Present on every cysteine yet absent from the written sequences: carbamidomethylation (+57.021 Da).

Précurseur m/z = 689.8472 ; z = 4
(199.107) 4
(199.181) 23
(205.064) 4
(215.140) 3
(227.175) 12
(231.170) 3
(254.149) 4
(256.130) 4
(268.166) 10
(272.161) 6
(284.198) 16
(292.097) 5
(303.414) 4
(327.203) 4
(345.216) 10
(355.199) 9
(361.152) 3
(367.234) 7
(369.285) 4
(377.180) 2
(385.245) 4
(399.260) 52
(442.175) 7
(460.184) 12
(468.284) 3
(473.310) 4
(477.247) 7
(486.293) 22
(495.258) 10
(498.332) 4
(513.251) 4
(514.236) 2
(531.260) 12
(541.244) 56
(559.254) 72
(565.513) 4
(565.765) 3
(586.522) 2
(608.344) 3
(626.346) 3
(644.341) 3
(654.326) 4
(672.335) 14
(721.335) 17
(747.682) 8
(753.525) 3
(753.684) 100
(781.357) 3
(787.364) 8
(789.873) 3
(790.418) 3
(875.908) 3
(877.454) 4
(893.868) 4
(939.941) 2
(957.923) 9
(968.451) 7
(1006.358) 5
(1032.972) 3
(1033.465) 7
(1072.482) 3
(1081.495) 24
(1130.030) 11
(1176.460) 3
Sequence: LLGLTPPEGGAGDRSEEEASSTEKPTK - 99%
Theoretical neutral mass: 2755.3512 Da
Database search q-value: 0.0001
Source protein: Nucleolar protein 12 (NOL12, Q9UGY1)
Neutral mass: 2755.360 Da
Order taken from the database: G10-A11, G12-D13, R14-A19, S21-E23, P25-K27
Peak identities: 345.216 -> y3; 473.310 -> y4; 790.418 -> y7; 877.454 -> y8; 789.873 -> y14^2; 875.908 -> y16^2; 939.941 -> y18^2; 968.451 -> y19^2; 1032.972 -> y20^2; 1081.495 -> y21^2; 721.335 -> y21^3; 1130.030 -> y22^2; 753.684 -> y22^3; 787.364 -> y23^3; 227.175 -> b2; 284.198 -> b3; 498.332 -> b5; 327.203 -> y3-H2O; 781.357 -> y14-NH3^2; 1072.482 -> y21-H2O^2; 199.181 -> a2; 254.149 -> GLT-H2O internal; 272.161 -> GLT internal; 355.199 -> EKP internal; 385.245 -> LGLT internal; 1033.465 -> y20^2 isotope

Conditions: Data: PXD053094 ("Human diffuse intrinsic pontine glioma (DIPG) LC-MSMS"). Derived from Homo sapiens. The sample: material: anti-Flag immunoprecipitate from whole-cell lysate; extract: Flag affinity pull-down, SDS-PAGE gel bands. Proteins were subjected to digestion with trypsin. Tandem mass spectra were obtained on Q Exactive HF by means of HCD fragmentation.